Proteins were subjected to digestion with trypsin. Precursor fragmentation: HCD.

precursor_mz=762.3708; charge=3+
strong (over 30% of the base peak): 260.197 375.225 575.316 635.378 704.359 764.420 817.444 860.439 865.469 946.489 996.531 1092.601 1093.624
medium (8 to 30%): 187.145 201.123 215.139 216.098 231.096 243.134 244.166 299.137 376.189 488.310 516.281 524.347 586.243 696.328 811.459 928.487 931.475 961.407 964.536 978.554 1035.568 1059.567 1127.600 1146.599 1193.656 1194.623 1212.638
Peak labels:
216.098: b3
260.197: y2
299.137: b4-H2O
375.225: y3
376.189: internal-FID
488.310: y4
586.243: b7-H2O
635.378: y5
764.420: y6
865.469: y7
961.407: b10
978.554: y8
1035.568: y9
1092.601: y10
Suggested sequence: GGTTSEALEDMTGGLTEFIDLK
Match confidence: 99%
Formula: C97H157N23O38S; Theoretical neutral mass: 2284.0781 Da; Bonds covered: 11 of 21; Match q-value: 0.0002; Neutral mass: 2284.091 Da